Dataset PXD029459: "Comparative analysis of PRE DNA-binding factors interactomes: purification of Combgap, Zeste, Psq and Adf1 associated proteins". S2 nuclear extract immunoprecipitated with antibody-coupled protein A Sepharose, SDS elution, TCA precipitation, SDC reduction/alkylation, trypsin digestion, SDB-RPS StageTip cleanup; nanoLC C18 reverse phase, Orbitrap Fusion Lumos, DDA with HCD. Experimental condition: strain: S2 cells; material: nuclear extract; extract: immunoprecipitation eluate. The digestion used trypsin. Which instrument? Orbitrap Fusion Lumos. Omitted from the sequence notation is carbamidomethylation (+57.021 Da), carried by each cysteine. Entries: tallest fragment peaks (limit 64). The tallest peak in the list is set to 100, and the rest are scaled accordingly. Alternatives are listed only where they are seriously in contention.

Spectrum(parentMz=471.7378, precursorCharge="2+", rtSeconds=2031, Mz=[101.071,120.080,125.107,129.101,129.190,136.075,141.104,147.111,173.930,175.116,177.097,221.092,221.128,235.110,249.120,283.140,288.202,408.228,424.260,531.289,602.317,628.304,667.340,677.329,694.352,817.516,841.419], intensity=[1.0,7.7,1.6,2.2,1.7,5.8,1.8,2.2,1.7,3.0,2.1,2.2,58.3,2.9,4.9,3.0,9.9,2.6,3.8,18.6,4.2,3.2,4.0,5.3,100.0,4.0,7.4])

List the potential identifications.
TFNEYIR
How sure: highly likely, 85%

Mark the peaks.
immonium F: 120.080
immonium Y: 136.075
y1: 175.116
a2: 221.128
b2: 249.120
y2: 288.202
y5-NH3: 677.329
y5: 694.352
y6: 841.419

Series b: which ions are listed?
b2.